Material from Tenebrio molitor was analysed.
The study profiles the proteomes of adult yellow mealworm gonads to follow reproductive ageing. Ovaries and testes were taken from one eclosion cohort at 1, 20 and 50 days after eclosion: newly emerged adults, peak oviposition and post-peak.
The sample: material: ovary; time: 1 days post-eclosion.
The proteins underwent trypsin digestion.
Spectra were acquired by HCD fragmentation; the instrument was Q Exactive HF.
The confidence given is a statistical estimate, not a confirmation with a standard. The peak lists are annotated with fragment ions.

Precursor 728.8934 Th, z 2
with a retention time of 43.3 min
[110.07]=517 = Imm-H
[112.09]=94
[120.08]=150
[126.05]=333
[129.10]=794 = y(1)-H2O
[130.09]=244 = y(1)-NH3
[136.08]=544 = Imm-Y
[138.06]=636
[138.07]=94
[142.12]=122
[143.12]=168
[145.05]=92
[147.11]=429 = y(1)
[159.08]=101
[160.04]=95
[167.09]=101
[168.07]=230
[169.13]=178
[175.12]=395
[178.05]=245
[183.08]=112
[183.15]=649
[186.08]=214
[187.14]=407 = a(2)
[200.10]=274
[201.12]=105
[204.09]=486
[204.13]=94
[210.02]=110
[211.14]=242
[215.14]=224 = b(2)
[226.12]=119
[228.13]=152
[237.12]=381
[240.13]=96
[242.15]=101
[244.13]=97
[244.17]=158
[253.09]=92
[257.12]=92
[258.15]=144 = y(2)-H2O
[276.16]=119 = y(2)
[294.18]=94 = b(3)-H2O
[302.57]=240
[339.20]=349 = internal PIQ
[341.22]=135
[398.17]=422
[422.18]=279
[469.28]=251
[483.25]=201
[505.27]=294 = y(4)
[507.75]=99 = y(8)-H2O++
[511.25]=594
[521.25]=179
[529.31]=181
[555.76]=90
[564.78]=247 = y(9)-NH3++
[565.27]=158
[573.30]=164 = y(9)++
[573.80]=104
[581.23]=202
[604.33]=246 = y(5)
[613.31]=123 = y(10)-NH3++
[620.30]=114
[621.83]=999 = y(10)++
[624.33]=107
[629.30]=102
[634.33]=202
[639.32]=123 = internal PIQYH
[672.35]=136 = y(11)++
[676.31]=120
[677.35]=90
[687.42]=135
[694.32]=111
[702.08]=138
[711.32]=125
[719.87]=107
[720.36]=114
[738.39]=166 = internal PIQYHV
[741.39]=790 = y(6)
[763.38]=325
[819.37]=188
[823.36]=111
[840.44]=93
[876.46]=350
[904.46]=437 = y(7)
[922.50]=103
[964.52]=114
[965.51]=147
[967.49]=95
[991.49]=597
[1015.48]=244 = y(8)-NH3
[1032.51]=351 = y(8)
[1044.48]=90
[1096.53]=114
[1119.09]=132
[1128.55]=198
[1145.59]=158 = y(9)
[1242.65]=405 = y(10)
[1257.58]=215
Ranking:
- LTPIQYHVTQEK | high, 99%
Modified residues: none | Molecular formula: C66H105N17O20 | Monoisotopic mass: 1455.7722 Da | Precursor mass error: +0.0 ppm | Intensity explained: 39% | Cleavages seen: 10 of 11 | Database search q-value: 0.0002 | Protein's organism: Tenebrio molitor | Residues the ladder does not order: T9-Q10